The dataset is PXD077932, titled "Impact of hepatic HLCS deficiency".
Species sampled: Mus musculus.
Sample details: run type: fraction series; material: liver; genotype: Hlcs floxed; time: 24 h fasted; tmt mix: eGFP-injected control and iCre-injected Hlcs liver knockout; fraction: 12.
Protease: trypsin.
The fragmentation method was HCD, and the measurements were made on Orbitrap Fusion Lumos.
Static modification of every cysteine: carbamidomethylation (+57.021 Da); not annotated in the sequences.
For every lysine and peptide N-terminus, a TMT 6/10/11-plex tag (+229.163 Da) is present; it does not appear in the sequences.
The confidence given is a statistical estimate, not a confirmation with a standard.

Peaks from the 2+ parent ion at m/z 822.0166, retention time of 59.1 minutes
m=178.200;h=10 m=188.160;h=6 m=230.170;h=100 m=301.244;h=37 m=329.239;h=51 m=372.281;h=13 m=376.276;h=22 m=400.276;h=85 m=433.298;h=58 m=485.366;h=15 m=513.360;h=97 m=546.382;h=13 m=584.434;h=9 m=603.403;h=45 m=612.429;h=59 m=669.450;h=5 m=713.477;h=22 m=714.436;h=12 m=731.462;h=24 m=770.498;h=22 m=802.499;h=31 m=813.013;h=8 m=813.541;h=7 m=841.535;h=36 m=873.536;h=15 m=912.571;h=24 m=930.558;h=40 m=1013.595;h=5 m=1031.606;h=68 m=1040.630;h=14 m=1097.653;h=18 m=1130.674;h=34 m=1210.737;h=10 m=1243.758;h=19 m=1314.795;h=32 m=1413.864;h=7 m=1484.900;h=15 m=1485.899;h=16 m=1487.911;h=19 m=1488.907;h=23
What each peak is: 376.276 -> y1 +K; 433.298 -> y2 +G; 546.382 -> y3 +I; 603.403 -> y4 +G; 731.462 -> y5 +Q; 802.499 -> y6 +A; 873.536 -> y7 +A; 930.558 -> y8 +G; 1031.606 -> y9 +T; 1130.674 -> y10 +V; 1243.758 -> y11 +L; 1314.795 -> y12 +A; 329.239 -> b1 +V; 400.276 -> b2 +A; 513.360 -> b3 +L; 612.429 -> b4 +V; 713.477 -> b5 +T; 770.498 -> b6 +G; 841.535 -> b7 +A; 912.571 -> b8 +A; 1040.630 -> b9 +Q; 1097.653 -> b10 +G; 1210.737 -> b11 +I; 714.436 -> y5-NH3; 1013.595 -> y9-H2O; 301.244 -> a1; 372.281 -> a2; 485.366 -> a3; 584.434 -> a4; 813.541 -> a7; 813.013 -> prec-H2O 2+; 230.170 -> cleaved tag
Call: VALVTGAAQGIGK
Probability: 99%
PTMs: only the fixed ones
Molecular formula: C68[13C]8H133N17[15N]2O20
Theoretical neutral mass: 1642.0183 Da
Error: +0.2 ppm
Cleavages seen: 12 of 12
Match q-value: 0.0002
Measured neutral mass: 1642.019 Da